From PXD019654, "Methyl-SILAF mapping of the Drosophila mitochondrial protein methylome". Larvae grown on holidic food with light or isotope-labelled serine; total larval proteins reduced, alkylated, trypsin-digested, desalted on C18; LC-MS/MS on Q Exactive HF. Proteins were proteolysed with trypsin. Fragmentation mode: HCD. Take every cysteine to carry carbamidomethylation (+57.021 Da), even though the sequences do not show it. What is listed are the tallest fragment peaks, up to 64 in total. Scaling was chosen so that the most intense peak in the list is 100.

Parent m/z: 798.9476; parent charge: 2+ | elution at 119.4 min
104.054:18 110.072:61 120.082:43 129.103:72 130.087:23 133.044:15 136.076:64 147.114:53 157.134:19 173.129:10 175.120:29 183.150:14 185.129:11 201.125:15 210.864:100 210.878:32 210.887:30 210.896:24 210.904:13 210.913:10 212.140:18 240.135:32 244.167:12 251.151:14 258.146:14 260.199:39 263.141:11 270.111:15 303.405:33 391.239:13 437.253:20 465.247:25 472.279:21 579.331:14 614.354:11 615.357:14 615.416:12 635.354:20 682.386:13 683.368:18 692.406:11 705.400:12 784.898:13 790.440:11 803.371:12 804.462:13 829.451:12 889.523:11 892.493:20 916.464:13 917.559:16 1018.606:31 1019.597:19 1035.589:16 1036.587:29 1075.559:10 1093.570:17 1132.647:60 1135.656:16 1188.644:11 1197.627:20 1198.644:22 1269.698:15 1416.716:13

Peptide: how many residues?
The peptide is 14 residues long.

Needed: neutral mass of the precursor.
1595.881 Da, where the mass equals 2 times (m/z − 1.00728).

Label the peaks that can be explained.
immonium M = 104.054 | immonium H = 110.072 | y1-H2O = 129.103 | y1-NH3 = 130.087 | y1 = 147.114 | y2 = 260.199 | y3 = 391.239 | a4 = 437.253 | b4 = 465.247 | y11++ = 635.354 | y6 = 705.400 | precursor-NH3++ = 790.440 | y7 = 804.462 | b8 = 892.493 | y8 = 917.559 | y9 = 1018.606 | b10-H2O = 1075.559 | b10 = 1093.570 | y10 = 1132.647 | b11-H2O = 1188.644 | y11 = 1269.698

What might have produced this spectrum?
1) VDIHNTLVNSLMIK (high, 99%)

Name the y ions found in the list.
y1, y2, y3, y6, y7, y8, y9, y10 and y11.

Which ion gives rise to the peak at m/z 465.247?
m/z 465.247 corresponds to b4, i.e. the first 4 residues (VDIH), charge 1+.

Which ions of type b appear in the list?
b4, b8 and b10.

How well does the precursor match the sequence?
The expected m/z is 798.9425, making the error +6.3 ppm.